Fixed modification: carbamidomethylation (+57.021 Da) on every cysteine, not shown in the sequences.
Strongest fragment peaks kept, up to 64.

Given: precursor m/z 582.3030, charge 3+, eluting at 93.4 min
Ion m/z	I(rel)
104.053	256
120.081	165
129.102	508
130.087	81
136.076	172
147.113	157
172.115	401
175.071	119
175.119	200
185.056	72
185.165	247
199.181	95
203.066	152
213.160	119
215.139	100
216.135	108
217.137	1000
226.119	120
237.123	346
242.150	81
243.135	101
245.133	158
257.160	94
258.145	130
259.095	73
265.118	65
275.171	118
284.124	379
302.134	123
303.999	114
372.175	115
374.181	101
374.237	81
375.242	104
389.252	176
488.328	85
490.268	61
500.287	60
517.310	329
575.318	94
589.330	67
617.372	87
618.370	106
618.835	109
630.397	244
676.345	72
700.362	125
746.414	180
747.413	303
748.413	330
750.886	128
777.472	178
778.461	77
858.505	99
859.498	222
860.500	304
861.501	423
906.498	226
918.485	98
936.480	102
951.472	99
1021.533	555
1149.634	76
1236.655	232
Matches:
* MLTYSKDEFLQTLR [99%]
Modified residues: none
Elemental formula: C78H125N19O24S
Share of listed intensity explained: 40%
From protein: Diaminopimelate epimerase (dapF, A0ABN0BAS2)
Species: Helicobacter cinaedi
Observed mass: 1743.887 Da
Order taken from the database: M1-L2, T12-L13
Assignments:
immonium M 104.053
immonium F 120.081
immonium Y 136.076
y1 175.119
a2 217.137
b2 245.133
y3 389.252
internal FLQT 490.268
y4-NH3 500.287
y4 517.310
y9 2+ 575.318
y10 2+ 618.835
y5 630.397
y11 2+ 700.362
y12 2+ 750.886
y6 777.472
y7 906.498
y8 1021.533
y9 1149.634
y10 1236.655

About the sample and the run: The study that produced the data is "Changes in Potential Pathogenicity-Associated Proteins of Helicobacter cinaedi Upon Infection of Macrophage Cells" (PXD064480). In terms of species, the sample is from Helicobacter cinaedi CCUG 18818 = ATCC BAA-847. Enzyme: trypsin. What were the spectra measured on? Q Exactive HF.